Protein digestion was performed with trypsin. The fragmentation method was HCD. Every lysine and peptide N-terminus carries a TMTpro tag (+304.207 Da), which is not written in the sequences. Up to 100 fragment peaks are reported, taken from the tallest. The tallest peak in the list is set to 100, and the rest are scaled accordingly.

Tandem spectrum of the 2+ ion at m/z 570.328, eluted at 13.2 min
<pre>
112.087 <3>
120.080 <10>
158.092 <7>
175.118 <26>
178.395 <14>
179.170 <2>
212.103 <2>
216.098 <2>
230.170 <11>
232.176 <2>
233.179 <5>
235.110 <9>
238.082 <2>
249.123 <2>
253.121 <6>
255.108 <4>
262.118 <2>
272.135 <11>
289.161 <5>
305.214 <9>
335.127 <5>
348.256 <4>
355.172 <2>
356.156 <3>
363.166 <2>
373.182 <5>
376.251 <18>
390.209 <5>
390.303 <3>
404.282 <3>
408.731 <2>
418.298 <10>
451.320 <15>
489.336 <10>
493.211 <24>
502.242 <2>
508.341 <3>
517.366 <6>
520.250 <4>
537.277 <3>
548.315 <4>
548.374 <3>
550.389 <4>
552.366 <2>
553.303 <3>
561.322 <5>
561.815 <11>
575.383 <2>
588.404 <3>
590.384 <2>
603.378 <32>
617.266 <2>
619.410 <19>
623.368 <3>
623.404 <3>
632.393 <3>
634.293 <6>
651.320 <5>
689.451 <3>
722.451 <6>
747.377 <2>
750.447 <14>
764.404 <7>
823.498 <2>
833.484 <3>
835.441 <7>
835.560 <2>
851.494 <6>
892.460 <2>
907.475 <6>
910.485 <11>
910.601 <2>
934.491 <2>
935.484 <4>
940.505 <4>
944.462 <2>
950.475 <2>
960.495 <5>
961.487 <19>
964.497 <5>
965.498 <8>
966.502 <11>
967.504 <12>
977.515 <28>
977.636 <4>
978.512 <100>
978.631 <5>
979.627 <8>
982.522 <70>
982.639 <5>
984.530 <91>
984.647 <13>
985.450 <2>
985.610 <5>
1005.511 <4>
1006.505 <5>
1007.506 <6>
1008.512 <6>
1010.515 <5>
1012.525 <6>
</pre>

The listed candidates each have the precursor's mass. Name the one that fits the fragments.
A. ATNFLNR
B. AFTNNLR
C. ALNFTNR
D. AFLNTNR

C. Matched ions (b and y): 5 for A, 3 for B, 11 for C and 7 for D.

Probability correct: 99%
Peak identities:
112.09 → imm(R-NH3)
120.08 → imm(F)
158.09 → y1-NH3
175.12 → y1
272.14 → y2-NH3
289.16 → y2
305.21 → cleaved tag
348.26 → a1
363.17 → int NFT
373.18 → y3-NH3
376.25 → b1
390.21 → y3
489.34 → b2
520.25 → y4-NH3
537.28 → y4
561.32 → precursor-H2O++
561.82 → precursor-NH3++
575.38 → a3
603.38 → b3
634.29 → y5-NH3
651.32 → y5
722.45 → a4
747.38 → y6-NH3
750.45 → b4
764.40 → y6
823.50 → a5
833.48 → b5-H2O
851.49 → b5